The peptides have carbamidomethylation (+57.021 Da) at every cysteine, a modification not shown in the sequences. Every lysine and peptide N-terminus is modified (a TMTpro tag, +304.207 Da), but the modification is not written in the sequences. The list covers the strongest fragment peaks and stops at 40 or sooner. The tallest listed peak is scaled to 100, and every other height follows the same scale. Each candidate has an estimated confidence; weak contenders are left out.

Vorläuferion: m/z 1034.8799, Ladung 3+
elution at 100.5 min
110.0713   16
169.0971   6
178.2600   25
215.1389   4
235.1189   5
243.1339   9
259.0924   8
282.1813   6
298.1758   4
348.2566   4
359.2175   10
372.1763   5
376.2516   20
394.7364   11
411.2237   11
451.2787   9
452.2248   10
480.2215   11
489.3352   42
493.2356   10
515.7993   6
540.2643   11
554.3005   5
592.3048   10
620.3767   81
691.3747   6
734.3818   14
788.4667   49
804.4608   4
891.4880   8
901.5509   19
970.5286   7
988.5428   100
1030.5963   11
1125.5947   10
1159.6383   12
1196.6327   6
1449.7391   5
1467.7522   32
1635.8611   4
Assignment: ALMPALEELTFDPSSAHPSLVVSSSGR (99%)
Share of listed intensity explained: 89% | Backbone bonds with an ion: 16 of 26 | Order not fixed by the main ion series: P4-A5, L9-D12, P13-S15, S23-R27
Ions assigned:
  110.07 imm H
  169.10 int. PA
  215.14 int. LT
  235.12 int. HP
  243.13 int. LE
  259.09 int. EE
  282.18 int. PAL
  298.18 int. PSL
  348.26 a(1)+
  372.18 int. LEE
  376.25 b(1)+
  411.22 int. PALE
  480.22 int. PSSAH
  489.34 b(2)+
  493.24 y(5)+
  540.26 int. PALEE
  554.30 y(11)-H2O++
  592.30 y(6)+
  620.38 b(3)+
  691.37 y(7)+
  734.38 y(15)++
  788.47 b(5)+
  804.46 y(8)+
  891.49 y(9)+
  901.55 b(6)+
  970.53 y(10)-H2O+
  988.54 y(10)+
  1030.60 b(7)+
  1125.59 y(11)+
  1159.64 b(8)+
  1196.63 y(12)+
  1449.74 y(15)-H2O+
  1467.75 y(15)+
  1635.86 b(12)+

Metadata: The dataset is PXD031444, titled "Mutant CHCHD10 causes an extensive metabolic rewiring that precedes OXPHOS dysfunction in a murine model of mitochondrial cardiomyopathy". Organism: Mus musculus. Sample conditions: material: heart. Digestion enzyme: trypsin. For these measurements the instrument was Orbitrap Fusion Lumos and fragmentation was done by HCD.